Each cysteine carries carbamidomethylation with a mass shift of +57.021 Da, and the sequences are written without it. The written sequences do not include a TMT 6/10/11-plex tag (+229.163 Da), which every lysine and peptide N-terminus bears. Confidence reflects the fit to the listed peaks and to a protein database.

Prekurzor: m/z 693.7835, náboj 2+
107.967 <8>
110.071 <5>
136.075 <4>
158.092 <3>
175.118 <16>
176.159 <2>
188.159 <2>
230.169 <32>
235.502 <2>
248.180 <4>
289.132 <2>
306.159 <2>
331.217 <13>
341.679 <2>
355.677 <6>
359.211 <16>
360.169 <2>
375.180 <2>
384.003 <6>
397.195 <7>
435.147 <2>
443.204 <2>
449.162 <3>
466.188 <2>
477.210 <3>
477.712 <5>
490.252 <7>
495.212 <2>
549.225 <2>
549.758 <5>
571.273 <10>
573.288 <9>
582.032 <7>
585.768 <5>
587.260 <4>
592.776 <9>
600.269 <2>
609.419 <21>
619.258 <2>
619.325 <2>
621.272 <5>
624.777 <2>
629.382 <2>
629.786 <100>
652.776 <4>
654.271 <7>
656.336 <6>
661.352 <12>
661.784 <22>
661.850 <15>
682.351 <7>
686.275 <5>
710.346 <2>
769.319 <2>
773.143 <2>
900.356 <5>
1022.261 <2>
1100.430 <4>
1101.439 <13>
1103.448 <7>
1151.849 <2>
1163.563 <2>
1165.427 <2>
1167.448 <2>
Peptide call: EMM[+15.9949]HM[+15.9949]CMR 85% / something else 15%
Monoisotopic mass: 1385.5585 Da; Mass error: -4.4 ppm; Matched intensity: 29%; Cleavages seen: 5 of 7; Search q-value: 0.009; Neutral mass: 1385.552 Da; Residues whose order the peaks leave open: M3-M5
Assignments: y1 175.12 | y2 306.16 | y3 466.19 | y6 2+ 449.16 | b1 359.21 | b2 490.25 | y1-NH3 158.09 | y2-NH3 289.13 | y4-CH4SO 549.23 | b3-CH4SO 573.29 | b4-CH4SO 710.35 | a1 331.22 | precursor-CH4SO 2+ 661.78 | Imm-H 110.07 | cleaved tag 230.17

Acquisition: Sample species: Mus musculus. Recorded for this sample: material: CD4+ T cell blasts; extract: streptavidin affinity purification; mixed: p110δ-AviTag vs control pull-down, unstimulated vs TCR-stimulated. Cleavage enzyme: trypsin. Instrument: Q Exactive Plus, HCD.